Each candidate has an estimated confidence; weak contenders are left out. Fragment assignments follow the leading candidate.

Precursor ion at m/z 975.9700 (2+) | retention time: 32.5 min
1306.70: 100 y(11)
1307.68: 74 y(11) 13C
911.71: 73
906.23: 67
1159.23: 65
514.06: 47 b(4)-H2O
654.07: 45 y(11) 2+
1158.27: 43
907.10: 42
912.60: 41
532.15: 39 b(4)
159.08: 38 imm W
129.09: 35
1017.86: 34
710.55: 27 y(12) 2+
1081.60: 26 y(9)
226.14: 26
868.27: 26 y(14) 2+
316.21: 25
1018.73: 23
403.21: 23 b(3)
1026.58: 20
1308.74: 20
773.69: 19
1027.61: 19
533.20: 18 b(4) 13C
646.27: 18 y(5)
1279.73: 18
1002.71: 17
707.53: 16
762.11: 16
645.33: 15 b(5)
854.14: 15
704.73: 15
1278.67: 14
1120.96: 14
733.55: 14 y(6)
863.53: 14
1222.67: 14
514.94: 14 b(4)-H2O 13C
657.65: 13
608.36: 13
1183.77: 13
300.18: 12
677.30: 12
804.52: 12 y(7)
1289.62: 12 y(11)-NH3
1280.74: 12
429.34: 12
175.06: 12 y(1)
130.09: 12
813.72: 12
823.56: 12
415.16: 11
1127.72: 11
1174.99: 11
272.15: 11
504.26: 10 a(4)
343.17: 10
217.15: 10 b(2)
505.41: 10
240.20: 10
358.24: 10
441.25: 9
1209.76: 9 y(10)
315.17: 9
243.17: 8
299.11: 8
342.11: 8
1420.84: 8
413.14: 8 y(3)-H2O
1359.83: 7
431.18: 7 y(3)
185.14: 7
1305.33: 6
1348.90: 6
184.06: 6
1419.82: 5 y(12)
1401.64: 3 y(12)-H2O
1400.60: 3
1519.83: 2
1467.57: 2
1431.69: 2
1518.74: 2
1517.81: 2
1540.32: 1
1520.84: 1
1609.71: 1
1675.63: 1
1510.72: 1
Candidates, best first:
* SEWELPKYNASSQQQR: high, 99%
Mass error: +1.2 ppm | Explained intensity: 38% | Cleavages seen: 11 of 15 | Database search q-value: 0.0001 | Observed mass: 1949.925 Da

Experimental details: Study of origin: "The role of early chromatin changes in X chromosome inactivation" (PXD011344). Taxon: Mus musculus. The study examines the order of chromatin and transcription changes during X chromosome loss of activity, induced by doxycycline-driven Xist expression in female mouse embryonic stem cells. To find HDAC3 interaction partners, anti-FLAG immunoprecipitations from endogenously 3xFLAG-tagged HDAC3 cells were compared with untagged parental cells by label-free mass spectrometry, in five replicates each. Recorded for this sample: strain: TX1072 female embryonic stem cell line or derived clone; material: embryonic stem cell nuclear extract; extract: anti-FLAG immunoprecipitation, on-bead digest. Peptides were produced with trypsin as the protease. The peptide ions were fragmented by HCD; the mass spectrometer was Orbitrap Fusion. Low-resolution MS/MS; allow 0.5 m/z on fragment masses.